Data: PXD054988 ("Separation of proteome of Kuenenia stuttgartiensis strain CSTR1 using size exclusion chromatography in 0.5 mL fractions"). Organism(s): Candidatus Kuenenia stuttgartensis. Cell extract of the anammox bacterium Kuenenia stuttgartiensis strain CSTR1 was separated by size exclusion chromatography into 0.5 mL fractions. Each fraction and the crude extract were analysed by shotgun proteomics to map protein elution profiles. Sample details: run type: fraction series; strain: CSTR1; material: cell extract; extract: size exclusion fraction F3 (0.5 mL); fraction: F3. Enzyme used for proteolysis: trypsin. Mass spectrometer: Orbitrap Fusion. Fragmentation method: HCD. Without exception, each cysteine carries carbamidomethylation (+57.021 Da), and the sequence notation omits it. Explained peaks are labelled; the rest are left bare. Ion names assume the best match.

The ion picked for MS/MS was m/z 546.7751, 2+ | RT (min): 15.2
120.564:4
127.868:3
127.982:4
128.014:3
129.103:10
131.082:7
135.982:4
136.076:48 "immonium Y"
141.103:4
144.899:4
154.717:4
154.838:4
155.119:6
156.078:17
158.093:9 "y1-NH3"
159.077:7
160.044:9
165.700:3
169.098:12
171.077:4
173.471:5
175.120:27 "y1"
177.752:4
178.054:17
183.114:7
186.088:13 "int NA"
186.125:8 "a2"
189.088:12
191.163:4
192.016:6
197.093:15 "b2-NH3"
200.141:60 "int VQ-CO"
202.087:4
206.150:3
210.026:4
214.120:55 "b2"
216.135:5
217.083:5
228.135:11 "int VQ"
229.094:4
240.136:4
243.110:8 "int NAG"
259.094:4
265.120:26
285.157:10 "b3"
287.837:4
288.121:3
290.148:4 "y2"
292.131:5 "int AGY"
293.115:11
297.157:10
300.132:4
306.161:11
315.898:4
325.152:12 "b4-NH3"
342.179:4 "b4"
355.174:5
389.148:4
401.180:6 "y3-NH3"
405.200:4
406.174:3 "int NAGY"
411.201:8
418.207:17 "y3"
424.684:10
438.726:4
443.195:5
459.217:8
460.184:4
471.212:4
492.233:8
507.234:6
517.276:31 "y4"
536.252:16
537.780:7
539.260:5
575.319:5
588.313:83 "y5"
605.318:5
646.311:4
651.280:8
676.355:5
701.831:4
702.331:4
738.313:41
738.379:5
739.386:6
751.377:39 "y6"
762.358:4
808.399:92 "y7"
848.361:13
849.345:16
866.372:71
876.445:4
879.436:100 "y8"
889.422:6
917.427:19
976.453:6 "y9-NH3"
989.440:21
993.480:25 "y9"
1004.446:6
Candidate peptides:
1. VNAGYAVQDR, probability 99%
Error: -0.3 ppm | Share of listed intensity explained: 53% | Bonds covered: 9 of 9 | Taxon: Kuenenia stuttgartiensis | Neutral mass: 1091.536 Da | Residues the ladder does not order: none